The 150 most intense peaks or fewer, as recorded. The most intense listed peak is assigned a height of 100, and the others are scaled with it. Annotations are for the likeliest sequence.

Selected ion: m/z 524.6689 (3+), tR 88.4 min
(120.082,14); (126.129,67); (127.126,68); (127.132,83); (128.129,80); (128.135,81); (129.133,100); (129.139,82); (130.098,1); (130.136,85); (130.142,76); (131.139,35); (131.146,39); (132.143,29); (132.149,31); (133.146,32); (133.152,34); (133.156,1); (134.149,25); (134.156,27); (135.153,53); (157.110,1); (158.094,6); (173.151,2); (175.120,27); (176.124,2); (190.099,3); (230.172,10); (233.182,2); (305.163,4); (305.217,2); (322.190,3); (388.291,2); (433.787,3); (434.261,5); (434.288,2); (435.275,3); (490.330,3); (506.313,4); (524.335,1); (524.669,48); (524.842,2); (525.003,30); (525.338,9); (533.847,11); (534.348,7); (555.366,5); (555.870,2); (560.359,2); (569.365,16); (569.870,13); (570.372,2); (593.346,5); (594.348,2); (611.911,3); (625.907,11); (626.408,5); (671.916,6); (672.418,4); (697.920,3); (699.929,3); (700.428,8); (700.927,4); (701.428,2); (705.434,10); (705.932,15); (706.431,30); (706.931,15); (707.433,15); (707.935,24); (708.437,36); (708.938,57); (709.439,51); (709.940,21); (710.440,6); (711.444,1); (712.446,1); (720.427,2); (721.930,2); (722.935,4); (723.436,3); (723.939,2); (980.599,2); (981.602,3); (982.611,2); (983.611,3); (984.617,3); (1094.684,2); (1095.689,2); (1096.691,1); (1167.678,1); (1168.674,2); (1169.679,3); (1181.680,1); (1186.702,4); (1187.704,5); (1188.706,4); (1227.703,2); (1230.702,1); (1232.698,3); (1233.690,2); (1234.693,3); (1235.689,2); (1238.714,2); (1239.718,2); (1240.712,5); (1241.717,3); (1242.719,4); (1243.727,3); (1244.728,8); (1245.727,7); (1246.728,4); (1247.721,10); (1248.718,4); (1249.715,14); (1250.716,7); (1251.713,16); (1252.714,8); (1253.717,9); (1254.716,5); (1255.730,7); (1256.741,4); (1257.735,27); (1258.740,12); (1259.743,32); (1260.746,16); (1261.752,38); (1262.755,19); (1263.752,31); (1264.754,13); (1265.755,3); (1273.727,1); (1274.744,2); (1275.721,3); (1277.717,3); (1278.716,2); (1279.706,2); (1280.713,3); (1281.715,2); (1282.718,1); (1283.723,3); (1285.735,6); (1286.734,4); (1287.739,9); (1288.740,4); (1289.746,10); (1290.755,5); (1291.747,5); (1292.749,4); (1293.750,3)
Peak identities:
y1+ +R 175.12
y2+ +F 322.19
y3+ +I 435.28
y4+ +A 506.31
y5+ +S 593.35
y6+ +L 706.43
b1+ +[+304.2071]-E 434.26
b2++ +K[+304.2071] 433.79
b3++ +L 490.33
b4++ +S 533.85
b5++ +A 569.37
b6++ +I 625.91
y1-H2O+ 157.11
y1-NH3+ 158.09
y2-NH3+ 305.16
b5-H2O++ 560.36
precursor+++ 524.67
imm F 120.08
tag ion 305.22
tag reporter 126.13
tag reporter 127.13
tag reporter 127.13
tag reporter 128.13
tag reporter 128.14
tag reporter 129.13
tag reporter 129.14
tag reporter 130.14
tag reporter 130.14
tag reporter 131.14
tag reporter 131.15
tag reporter 132.14
tag reporter 132.15
tag reporter 133.15
tag reporter 133.15
tag reporter 133.16
tag reporter 134.15
tag reporter 134.16
tag reporter 135.15
y1+ M+1 176.12
b2++ M+1 434.29
precursor+++ M+1 525.00
precursor+++ M+2 525.34
b4++ M+1 534.35
b5++ M+1 569.87
b5++ M+2 570.37
y5+ M+1 594.35
b6++ M+1 626.41
y6+ M+1 707.43
Peptide matches: {"[+304.2071]-EK[+304.2071]LSAIFR": 0.70, "[+304.2071]-EK[+304.2071]LSALFR": 0.25}
I/L variants: identical fragment masses.
Neutral mass: 1570.985 Da

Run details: Source organism: Mus musculus. The sample: run type: fraction series; material: neocortex; fraction: basic pH fraction 42. Cleavage enzyme: trypsin. MS instrument: Orbitrap Exploris 480 | fragmentation: HCD.